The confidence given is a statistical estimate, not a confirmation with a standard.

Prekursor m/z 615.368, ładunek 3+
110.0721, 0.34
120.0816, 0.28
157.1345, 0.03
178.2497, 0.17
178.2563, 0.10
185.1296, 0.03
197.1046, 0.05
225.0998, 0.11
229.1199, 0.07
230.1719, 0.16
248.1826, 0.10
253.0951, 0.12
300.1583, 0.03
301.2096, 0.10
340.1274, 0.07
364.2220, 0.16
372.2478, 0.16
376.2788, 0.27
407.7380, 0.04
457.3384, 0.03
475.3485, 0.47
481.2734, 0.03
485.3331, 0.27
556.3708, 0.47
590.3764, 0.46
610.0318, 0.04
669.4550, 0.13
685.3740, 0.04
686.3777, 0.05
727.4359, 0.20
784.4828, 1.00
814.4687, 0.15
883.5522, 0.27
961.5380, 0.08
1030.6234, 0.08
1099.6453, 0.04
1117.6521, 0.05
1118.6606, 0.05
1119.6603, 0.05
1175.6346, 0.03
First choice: (tmt)-AALALDVFSHDVK(tmt)
P(correct): 99%
Mods: a TMT 6/10/11-plex tag on the N-terminus and a TMT 6/10/11-plex tag on K13
Calculated monoisotopic mass: 1843.0609 Da
Matched intensity: 93%
Cleavages seen: 12 of 12
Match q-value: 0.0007
Protein: Acetate kinase (ackA, B8FRT2)
Protein positions: 298-310
Species: Desulfitobacterium hafniense
Neutral mass: 1843.082 Da
Residues whose order the peaks leave open: none
Marked peaks: b(6)+ 784.4828; y(2)+ 475.3485; b(4)+ 556.3708; y(3)+ 590.3764; H immonium 110.0721; F immonium 120.0816; y(1)+ 376.2788; b(3)+ 485.3331; b(7)+ 883.5522; y(4)+ 727.4359; tag ion 230.1719; b(2)+ 372.2478; y(4)++ 364.2220; y(5)+ 814.4687; b(5)+ 669.4550; internal HD 253.0951; internal SH 225.0998; b(1)+ 301.2096; y(6)+ 961.5380; b(8)+ 1030.6234; internal LD 229.1199; internal SHD 340.1274; b(9)+ 2nd isotope 1119.6603; b(9)+ isotope 1118.6606; internal SH-CO 197.1046; b(9)+ 1117.6521; y(5)++ 407.7380; b(9)-H2O+ 1099.6453; b(11)++ 685.3740; internal ALD 300.1583; internal AL-CO 157.1345; internal AL 185.1296; a(3)+ 457.3384; y(8)+ 1175.6346; y(6)++ 481.2734

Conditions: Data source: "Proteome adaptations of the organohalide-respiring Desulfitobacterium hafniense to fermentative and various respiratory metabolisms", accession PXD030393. Taxonomy: Desulfitobacterium hafniense DCB-2. Proteolysis was carried out with trypsin. Acquisition: HCD on Orbitrap Fusion Lumos.